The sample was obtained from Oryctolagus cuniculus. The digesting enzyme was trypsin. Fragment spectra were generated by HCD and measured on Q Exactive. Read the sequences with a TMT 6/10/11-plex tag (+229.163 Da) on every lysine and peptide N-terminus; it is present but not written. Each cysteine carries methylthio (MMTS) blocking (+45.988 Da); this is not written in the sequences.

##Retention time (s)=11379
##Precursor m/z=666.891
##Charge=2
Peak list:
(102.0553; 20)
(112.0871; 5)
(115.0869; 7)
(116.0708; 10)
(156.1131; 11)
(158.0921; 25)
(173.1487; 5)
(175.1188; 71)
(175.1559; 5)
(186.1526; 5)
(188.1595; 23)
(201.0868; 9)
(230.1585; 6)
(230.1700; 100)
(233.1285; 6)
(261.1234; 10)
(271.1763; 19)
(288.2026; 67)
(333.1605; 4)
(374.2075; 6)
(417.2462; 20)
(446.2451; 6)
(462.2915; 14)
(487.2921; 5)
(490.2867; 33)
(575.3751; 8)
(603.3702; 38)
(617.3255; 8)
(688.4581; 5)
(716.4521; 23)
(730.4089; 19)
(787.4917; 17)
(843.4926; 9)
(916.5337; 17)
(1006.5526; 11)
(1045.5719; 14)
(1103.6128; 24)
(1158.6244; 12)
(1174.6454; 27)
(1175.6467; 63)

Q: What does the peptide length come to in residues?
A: 9 residues in total.

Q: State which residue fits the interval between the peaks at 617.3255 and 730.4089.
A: The separation is 113.0834, consistent with leucine or isoleucine (L/I) at residue mass 113.0841.

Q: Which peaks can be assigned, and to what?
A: whole tag (230.1700) | y1+ (175.1188) | y2+ (288.2026) | b3+ (603.3702) | b2+ (490.2867) | y1-NH3+ (158.0921) | b4+ (716.4521) | y3+ (417.2462) | Imm-E (102.0553) | y2-NH3+ (271.1763) | y6+ (730.4089) | b5+ (787.4917) | b6+ (916.5337) | a2+ (462.2915) | b7+ (1045.5719) | y8+ (1006.5526) | y7+ (843.4926) | internal AE (201.0868) | a3+ (575.3751) | y5+ (617.3255) | Imm-R-NH3 (112.0871) | a4+ (688.4581)

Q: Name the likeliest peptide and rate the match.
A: PYILAEELR (very high)

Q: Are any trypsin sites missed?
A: No.

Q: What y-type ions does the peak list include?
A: y1, y2, y3, y5, y6, y7 and y8.

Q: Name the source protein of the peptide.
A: F-actin cross-linking protein (ACTN2, G1TEM1), residues 842 to 850.